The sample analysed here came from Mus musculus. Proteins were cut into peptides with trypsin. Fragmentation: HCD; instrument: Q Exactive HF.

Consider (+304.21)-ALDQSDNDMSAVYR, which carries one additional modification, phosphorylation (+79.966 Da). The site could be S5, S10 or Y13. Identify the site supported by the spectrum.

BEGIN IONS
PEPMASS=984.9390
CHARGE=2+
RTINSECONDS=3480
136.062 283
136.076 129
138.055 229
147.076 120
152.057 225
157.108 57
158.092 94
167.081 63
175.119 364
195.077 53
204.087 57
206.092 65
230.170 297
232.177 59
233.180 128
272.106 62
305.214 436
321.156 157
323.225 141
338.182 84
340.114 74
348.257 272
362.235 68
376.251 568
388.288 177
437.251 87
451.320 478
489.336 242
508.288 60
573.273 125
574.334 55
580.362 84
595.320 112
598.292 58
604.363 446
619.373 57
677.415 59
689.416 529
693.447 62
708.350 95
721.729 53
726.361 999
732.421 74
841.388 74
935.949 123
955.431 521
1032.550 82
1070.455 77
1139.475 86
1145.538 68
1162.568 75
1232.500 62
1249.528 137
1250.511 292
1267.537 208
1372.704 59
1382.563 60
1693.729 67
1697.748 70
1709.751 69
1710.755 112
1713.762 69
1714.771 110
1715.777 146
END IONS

When tested against y5 at 595.320, y6 at 726.361 and y8 at 955.431, the placement at S5 holds and the placement at S10 does not. With the modification on S5 there is a fit to y5 at 595.320, y6 at 726.361 and y8 at 955.431; with it on Y13 there is not. S5 bears the modification, and the peptide is (+304.21)-ALDQS(+79.97)DNDMSAVYR.

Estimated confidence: high
Interpreted peaks: 136.076 imm. Y | 157.108 y1-H2O | 158.092 y1-NH3 | 175.119 y1 | 305.214 cleaved tag | 321.156 y2-NH3 | 338.182 y2 | 348.257 a1 | 376.251 b1 | 437.251 y3 | 489.336 b2 | 508.288 y4 | 595.320 y5 | 604.363 b3 | 708.350 y6-H2O | 726.361 y6 | 732.421 b4 | 841.388 y7 | 935.949 precursor-H3PO4 2+ | 955.431 y8 | 1070.455 y9 | 1139.475 y10-H3PO4 | 1145.538 b8-H3PO4 | 1267.537 y11-H3PO4 | 1382.563 y12-H3PO4